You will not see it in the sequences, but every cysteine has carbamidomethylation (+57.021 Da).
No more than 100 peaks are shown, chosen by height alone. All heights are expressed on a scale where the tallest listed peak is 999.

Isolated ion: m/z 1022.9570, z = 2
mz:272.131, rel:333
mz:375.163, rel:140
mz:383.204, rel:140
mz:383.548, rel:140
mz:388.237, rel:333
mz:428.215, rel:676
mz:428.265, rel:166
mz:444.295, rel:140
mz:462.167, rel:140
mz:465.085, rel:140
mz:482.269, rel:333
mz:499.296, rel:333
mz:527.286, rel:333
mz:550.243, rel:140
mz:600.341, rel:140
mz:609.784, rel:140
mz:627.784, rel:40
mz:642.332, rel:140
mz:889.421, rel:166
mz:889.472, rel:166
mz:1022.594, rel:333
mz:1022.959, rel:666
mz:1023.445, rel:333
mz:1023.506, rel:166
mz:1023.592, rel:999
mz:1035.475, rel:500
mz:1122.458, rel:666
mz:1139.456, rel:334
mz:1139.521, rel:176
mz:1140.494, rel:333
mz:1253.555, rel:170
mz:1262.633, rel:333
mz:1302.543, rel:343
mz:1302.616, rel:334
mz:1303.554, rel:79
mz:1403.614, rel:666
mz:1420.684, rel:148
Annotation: y3 +VNR (388.24); y10 (1302.54); y11 +T (1403.61); b5 (428.22); b6 +V (527.29); y2-17 (272.13); y9-17 (1122.46); precursor^2 (1022.96); y10 13C (1303.55)
Hits:
- AVGAEVDTYQSCNFDVNR, probability 90%
Monoisotopic mass: 2043.8956 Da; Precursor mass error: +1.9 ppm; Matched intensity: 38%; Cleavages seen: 5 of 17; Observed mass: 2043.899 Da; Residues the ladder does not order: A1-E5, Y9-D15, V16-R18

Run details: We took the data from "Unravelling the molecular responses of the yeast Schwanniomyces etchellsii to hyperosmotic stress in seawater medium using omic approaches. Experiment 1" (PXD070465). The peptides come from proteins digested with trypsin. These spectra were measured on TripleTOF 6600+.